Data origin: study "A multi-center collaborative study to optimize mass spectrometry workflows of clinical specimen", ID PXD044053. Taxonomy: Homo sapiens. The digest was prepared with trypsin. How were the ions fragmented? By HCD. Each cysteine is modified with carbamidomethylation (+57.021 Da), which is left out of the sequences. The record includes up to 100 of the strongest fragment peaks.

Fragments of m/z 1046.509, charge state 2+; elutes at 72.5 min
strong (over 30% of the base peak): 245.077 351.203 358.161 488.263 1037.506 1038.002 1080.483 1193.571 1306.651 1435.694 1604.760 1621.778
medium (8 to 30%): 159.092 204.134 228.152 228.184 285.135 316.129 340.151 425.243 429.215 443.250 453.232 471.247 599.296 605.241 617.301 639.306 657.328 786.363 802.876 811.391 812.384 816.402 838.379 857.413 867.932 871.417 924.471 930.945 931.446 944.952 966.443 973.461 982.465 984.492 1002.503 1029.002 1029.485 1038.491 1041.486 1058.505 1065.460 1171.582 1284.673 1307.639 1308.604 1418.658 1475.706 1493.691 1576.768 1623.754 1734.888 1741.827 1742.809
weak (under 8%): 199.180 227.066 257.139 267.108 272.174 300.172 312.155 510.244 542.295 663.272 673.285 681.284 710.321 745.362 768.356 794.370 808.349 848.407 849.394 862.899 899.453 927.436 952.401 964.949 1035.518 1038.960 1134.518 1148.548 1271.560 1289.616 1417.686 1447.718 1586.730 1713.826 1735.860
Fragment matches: [(204.134, "y2"), (351.203, "y3"), (488.263, "y4"), (617.301, "y5"), (745.362, "y6"), (816.402, "y7"), (1058.505, "y9"), (1171.582, "y10"), (1284.673, "y11"), (1435.694, "y12"), (1621.778, "y13"), (811.391, "y13²⁺"), (867.932, "y14²⁺"), (924.471, "y15²⁺"), (245.077, "b2"), (358.161, "b3"), (471.247, "b4"), (657.328, "b5"), (808.349, "b6"), (1148.548, "b9"), (1475.706, "b12"), (1604.760, "b13"), (1741.827, "b14"), (871.417, "b14²⁺"), (944.952, "b15²⁺"), (973.461, "b16²⁺"), (599.296, "y5-H2O"), (927.436, "y8-NH3"), (1041.486, "y9-NH3"), (1417.686, "y12-H2O"), (1418.658, "y12-NH3"), (802.876, "y13-NH3²⁺"), (227.066, "b2-H2O"), (340.151, "b3-H2O"), (453.232, "b4-H2O"), (639.306, "b5-H2O"), (1586.730, "b13-H2O"), (862.899, "b14-NH3²⁺"), (964.949, "b16-NH3²⁺"), (443.250, "a4"), (1447.718, "a12"), (1576.768, "a13"), (1713.826, "a14"), (1037.506, "prec-H2O²⁺"), (1038.002, "prec-NH3²⁺"), (257.139, "int. HF-CO"), (267.108, "int. EH"), (272.174, "int. IW-CO"), (285.135, "int. HF"), (300.172, "int. IW"), (159.092, "Imm-W")]
Proposed sequence: EDLIWELLNQAQEHFGK + a sodium ion in place of a proton (+21.982 Da) (site open) (highly likely)
Source protein: Serotransferrin (TF, P02787) | Protein's organism: Homo sapiens | Neutral mass: 2091.003 Da